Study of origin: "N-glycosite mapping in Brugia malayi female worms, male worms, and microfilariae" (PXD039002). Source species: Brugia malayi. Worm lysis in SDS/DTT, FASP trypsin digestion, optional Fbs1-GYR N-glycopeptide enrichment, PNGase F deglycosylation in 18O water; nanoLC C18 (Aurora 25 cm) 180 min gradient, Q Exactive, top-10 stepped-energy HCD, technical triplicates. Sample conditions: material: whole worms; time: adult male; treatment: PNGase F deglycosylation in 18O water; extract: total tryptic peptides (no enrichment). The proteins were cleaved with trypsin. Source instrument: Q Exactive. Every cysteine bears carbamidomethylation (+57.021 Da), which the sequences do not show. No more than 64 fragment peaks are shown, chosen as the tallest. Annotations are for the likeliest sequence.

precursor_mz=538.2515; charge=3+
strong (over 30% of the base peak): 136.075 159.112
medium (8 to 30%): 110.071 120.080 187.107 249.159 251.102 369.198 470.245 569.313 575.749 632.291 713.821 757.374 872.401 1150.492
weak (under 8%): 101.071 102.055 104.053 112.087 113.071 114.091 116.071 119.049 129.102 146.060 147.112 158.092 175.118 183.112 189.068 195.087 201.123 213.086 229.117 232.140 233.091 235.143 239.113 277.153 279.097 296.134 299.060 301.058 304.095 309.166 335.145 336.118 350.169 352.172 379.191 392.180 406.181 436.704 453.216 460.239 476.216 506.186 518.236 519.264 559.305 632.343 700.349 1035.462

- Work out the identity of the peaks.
  175.118 -> y1 +R; 232.140 -> y2 +G; 369.198 -> y3 +H; 470.245 -> y4 +T; 569.313 -> y5 +V; 700.349 -> y6 +M; 757.374 -> y7 +G; 379.191 -> y7²⁺; 872.401 -> y8 +D; 436.704 -> y8²⁺; 1035.462 -> y9 +Y; 518.236 -> y9²⁺; 1150.492 -> y10 +D; 575.749 -> y10²⁺; 632.291 -> y11²⁺ +L; 713.821 -> y12²⁺ +Y; 476.216 -> y12³⁺; 187.107 -> b2 +SV; 350.169 -> b3 +Y; 158.092 -> y1-NH3; 352.172 -> y3-NH3; 453.216 -> y4-NH3; 159.112 -> a2; 183.112 -> internal VT-H2O; 189.068 -> internal GM; 195.087 -> internal HG; 201.123 -> internal VT; 229.117 -> internal LD; 239.113 -> internal TH; 249.159 -> internal YL-CO; 251.102 -> internal DY-CO; 277.153 -> internal YL; 279.097 -> internal DY; 296.134 -> internal THG; 304.095 -> internal DGM; 336.118 -> internal YDG; 392.180 -> internal YLD; 104.053 -> immonium M; 110.071 -> immonium H; 112.087 -> immonium R-NH3; 136.075 -> immonium Y

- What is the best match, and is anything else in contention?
  SVYLDYDGMVTHGR
Est. probability: 0.99